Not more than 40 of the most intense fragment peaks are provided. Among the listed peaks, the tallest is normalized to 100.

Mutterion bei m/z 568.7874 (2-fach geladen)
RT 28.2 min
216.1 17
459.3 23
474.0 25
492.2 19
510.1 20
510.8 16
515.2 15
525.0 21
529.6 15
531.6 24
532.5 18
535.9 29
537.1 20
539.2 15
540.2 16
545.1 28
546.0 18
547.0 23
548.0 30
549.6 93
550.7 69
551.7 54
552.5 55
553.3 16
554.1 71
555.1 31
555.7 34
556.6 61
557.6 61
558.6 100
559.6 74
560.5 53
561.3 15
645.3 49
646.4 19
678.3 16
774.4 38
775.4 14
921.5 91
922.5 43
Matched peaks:
459.3: y5
645.3: y7
774.4: y8
921.5: y9
216.1: b2
492.2: b4
678.3: b6
646.4: y7 iso1
775.4: y8 iso1
922.5: y9 iso1
Best match: SKFEGEGGAVR
ID confidence: near certain, 99%
Modified residues: none
Precursor error: -1.7 ppm
Backbone bonds with an ion: 4 of 10
Measured neutral mass: 1135.560 Da
Specificity: one end was not made by the enzyme

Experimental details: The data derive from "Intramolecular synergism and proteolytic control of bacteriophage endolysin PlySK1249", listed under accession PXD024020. Species in the dataset: Streptococcus agalactiae FSL S3-026 and Streptococcus dysgalactiae subsp. equisimilis SK1249. For digestion, trypsin was used. Fragment masses are of low resolution, good to about 0.5 m/z.